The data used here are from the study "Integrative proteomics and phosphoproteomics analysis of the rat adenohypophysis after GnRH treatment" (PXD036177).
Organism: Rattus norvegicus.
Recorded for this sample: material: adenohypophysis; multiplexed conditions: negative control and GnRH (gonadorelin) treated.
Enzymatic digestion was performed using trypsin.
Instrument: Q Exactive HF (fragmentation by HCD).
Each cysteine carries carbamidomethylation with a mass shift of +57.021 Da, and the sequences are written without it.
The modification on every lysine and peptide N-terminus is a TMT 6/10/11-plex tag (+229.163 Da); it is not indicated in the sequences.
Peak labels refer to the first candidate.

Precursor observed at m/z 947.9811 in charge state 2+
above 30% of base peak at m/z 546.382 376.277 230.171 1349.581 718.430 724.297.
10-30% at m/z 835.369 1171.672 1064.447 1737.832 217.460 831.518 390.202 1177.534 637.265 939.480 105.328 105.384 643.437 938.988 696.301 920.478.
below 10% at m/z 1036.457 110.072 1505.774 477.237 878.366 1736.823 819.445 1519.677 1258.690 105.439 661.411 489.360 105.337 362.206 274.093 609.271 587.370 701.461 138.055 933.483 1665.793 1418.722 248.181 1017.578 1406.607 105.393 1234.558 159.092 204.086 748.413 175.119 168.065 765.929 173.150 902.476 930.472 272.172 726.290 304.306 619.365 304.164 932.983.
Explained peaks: 376.277 -> y1 +K, 489.360 -> y2 +I, 546.382 -> y3 +G, 661.411 -> y4 +D, 718.430 -> y5 +G, 831.518 -> y6 +I, 1171.672 -> y9 +PGW, 1258.690 -> y10 +S, 1418.722 -> y11 +C, 1505.774 -> y12 +S, 390.202 -> b1 +C, 477.237 -> b2 +S, 637.265 -> b3 +C, 724.297 -> b4 +S, 878.366 -> b6 +PG, 1064.447 -> b7 +W, 1177.534 -> b8 +I, 1234.558 -> b9 +G, 1349.581 -> b10 +D, 1406.607 -> b11 +G, 1519.677 -> b12 +I, 362.206 -> a1, 609.271 -> a3, 696.301 -> a4, 1036.457 -> a7, 938.988 -> precursor-H2O 2+, 939.480 -> precursor-NH3 2+, 159.092 -> imm. W, 230.171 -> cleaved tag
Interpretation: CSCSPGWIGDGIK
Assignment confidence: 99%
Other candidates: none
Modifications: only the fixed ones
Elemental formula: C76[13C]8H133N19[15N]2O24S2
Bond coverage: 11 of 12
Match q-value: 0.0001
Taxon: Rattus norvegicus
Order not fixed by the main ion series: P5-G6